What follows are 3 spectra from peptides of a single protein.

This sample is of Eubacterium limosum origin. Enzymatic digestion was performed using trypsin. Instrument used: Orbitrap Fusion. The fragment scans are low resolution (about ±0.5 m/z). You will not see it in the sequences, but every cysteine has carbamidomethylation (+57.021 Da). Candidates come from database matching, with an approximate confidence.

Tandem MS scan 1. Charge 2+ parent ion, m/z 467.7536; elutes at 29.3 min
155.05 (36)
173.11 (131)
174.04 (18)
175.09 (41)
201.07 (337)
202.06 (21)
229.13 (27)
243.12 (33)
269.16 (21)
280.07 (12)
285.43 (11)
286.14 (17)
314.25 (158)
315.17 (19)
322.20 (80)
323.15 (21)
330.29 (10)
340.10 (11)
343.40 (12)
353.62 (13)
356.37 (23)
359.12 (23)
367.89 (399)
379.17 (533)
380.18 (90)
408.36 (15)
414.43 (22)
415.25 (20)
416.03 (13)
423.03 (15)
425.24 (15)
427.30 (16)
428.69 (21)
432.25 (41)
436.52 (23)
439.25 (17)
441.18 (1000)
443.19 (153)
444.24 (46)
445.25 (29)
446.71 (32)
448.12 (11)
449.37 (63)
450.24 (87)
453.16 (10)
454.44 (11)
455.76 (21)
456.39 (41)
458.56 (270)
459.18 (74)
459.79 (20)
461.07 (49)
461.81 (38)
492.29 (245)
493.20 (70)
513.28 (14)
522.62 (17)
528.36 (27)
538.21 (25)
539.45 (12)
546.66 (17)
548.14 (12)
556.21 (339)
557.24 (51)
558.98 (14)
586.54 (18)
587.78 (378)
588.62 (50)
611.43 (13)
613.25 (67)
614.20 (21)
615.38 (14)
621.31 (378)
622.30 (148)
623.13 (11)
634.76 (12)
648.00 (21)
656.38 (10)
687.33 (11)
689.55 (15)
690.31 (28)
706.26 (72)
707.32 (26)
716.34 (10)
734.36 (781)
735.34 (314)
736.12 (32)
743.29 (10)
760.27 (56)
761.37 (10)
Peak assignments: 175.09 -> y1 +R; 322.20 -> y2 +F; 379.17 -> y3 +G; 492.29 -> y4 +L; 621.31 -> y5 +E; 734.36 -> y6 +I; 367.89 -> y6++; 432.25 -> y7++ +E; 201.07 -> b2 +AE; 314.25 -> b3 +I; 443.19 -> b4 +E; 556.21 -> b5 +L; 613.25 -> b6 +G; 760.27 -> b7 +F; 538.21 -> b5-H2O; 173.11 -> a2; 458.56 -> parent-H2O++; 380.18 -> y3 iso1; 444.24 -> b4 iso1; 493.20 -> y4 iso1; 557.24 -> b5 iso1; 614.20 -> b6 iso1; 622.30 -> y5 iso1; 735.34 -> y6 iso1; 761.37 -> b7 iso1
Candidate sequences:
  AEIELGFR (0.99)

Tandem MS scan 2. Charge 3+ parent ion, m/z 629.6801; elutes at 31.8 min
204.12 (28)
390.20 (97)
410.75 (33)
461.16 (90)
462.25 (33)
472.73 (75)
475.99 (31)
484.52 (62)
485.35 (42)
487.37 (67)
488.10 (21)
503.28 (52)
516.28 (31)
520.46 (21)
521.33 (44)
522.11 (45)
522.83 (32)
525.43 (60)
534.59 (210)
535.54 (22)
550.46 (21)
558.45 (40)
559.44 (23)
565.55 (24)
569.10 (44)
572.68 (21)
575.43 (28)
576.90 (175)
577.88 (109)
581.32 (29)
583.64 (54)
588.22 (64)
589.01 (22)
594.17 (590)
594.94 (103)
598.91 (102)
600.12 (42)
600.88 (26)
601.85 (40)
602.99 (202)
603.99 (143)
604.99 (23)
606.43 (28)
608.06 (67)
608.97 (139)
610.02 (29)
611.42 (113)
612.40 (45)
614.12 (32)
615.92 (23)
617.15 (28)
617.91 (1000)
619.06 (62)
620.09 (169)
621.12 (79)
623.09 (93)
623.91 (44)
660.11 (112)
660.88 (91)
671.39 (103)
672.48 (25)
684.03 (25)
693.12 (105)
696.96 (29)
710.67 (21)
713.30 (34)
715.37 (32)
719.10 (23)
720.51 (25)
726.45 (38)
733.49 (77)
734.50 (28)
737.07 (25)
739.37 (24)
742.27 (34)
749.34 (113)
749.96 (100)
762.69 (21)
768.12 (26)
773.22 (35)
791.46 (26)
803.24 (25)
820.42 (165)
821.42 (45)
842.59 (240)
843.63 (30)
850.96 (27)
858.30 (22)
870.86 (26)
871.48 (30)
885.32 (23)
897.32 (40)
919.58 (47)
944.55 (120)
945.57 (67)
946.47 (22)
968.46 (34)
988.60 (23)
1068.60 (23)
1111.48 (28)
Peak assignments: 204.12 -> y2 +GK; 390.20 -> y3 +W; 503.28 -> y4 +I; 733.49 -> y6 +TE; 820.42 -> y7 +S; 919.58 -> y8 +V; 608.97 -> y11++ +PEA; 558.45 -> b6; 671.39 -> b7 +L; 968.46 -> b10 +PEA; 534.59 -> b11++ +V; 693.12 -> b14++ +STE; 749.34 -> b15++ +I; 842.59 -> b16++ +W; 672.48 -> b7 iso1; 734.50 -> y6 iso1; 821.42 -> y7 iso1
Candidate sequences:
  KTTGVALPEAVSTEIWGK (0.99)

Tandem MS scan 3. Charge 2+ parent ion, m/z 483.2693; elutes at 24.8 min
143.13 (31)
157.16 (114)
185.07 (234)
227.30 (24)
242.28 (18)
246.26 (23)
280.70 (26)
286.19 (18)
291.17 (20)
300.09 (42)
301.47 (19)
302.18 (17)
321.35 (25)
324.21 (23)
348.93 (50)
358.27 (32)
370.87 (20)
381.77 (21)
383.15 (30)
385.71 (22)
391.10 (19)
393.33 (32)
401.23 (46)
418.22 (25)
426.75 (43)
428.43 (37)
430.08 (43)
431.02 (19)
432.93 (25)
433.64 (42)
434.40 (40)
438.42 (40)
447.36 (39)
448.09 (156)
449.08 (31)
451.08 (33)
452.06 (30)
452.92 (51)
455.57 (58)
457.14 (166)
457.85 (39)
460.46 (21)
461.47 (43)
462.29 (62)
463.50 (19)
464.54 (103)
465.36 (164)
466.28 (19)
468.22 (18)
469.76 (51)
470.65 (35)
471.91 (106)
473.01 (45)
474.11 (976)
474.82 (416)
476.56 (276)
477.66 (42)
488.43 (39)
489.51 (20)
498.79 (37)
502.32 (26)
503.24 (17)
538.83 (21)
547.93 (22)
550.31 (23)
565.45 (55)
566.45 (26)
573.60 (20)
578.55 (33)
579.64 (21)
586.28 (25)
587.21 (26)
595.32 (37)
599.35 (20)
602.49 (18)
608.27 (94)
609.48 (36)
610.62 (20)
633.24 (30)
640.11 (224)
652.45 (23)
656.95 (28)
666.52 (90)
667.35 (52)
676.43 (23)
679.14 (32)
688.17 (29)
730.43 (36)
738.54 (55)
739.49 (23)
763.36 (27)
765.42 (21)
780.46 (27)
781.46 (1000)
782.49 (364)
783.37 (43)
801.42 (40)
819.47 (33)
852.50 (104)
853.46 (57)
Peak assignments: 246.26 -> y2 +VK; 393.33 -> y3 +F; 464.54 -> y4 +A; 565.45 -> y5 +T; 666.52 -> y6 +T; 781.46 -> y7 +D; 852.50 -> y8 +A; 185.07 -> b2 +LA; 401.23 -> b4 +DT; 502.32 -> b5 +T; 819.47 -> b8 +AFV; 157.16 -> a2; 474.11 -> parent-H2O++; 566.45 -> y5 iso1; 782.49 -> y7 iso1; 853.46 -> y8 iso1
Candidate sequences:
  LADTTAFVK (0.99)

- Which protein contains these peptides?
  Major capsid protein (B2M23_00015, A0AAC9QUS4).

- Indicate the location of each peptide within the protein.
  KTTGVALPEAVSTEIWGK (8-25), AEIELGFR (270-277), LADTTAFVK (278-286).

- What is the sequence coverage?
  35 of 292 residues, which is 12%.